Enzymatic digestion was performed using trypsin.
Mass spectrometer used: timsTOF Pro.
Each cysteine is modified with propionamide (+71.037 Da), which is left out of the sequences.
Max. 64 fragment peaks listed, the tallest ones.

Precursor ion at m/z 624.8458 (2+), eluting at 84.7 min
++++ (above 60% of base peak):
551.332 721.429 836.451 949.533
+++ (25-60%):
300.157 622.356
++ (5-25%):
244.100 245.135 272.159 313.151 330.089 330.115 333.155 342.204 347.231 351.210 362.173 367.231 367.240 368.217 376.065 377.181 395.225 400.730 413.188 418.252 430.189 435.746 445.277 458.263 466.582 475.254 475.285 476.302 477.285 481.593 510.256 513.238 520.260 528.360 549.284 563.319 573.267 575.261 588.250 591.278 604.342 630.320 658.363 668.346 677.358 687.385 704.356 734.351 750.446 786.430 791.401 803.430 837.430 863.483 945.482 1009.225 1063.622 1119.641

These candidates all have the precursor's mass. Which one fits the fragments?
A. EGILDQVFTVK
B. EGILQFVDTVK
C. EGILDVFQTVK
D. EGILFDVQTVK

C, which is EGILDVFQTVK.

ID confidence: 99%
Annotated peaks: 836.451 is y7; 721.429 is y6; 949.533 is y8; 622.356 is y5; 300.157 is b3; 458.263 is y4-NH3; 272.159 is a3; 475.285 is y4; 510.256 is b5-H2O; 342.204 is internal-ILD; 362.173 is internal-DVF; 395.225 is b4-H2O; 604.342 is y5-H2O; 347.231 is y3; 475.254 is internal-LDVF; 1119.641 is y10; 377.181 is internal-FQT